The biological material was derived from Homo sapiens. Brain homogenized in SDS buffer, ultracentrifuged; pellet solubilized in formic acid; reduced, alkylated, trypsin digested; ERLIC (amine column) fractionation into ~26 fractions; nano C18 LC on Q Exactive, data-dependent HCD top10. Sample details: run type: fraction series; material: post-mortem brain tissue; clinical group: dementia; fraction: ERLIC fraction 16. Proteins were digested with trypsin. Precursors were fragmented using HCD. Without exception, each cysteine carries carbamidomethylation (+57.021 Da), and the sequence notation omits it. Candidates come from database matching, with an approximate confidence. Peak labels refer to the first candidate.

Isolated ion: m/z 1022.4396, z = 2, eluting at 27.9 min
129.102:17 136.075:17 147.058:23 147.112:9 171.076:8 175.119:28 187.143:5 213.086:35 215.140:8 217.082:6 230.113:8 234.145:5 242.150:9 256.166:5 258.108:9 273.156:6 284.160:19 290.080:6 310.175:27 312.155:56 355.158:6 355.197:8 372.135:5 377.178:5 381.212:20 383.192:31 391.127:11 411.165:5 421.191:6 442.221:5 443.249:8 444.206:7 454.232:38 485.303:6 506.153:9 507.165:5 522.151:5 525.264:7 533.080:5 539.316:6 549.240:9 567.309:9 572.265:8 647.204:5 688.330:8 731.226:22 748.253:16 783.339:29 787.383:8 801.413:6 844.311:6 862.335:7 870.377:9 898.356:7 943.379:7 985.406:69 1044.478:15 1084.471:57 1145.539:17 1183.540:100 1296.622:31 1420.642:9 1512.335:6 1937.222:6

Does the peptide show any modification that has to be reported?
Yes, this peptide carries carbamylation on the N-terminus.

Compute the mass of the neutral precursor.
2042.865 Da; that is (m/z − 1.00728) times 2.

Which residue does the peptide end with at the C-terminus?
Arginine (R).

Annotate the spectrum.
175.12 y(1); 421.19 y(3); 549.24 y(4); 783.34 y(6); 898.36 y(7); 985.41 y(8); 1084.47 y(9); 1183.54 y(10); 1296.62 y(11); 391.13 b(3); 506.15 b(4); 748.25 b(6); 731.23 b(6)-NH3; 844.31 b(7)-NH3; 943.38 b(8)-NH3; 242.15 internal QI; 136.08 Imm-Y

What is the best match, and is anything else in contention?
[+43.0058]-TDMDNQIVVSDYAQMDR, 0.99

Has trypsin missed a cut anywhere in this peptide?
No, none.

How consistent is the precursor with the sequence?
Theoretical m/z = 1022.4410, thus error = -1.3 ppm.

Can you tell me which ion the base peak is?
m/z 1183.540 = y(10); the last 10 residues (VVSDYAQMDR), charge 1+.

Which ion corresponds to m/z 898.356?
For m/z 898.356, the assignment is y(7): the last 7 residues (DYAQMDR), charge 1+.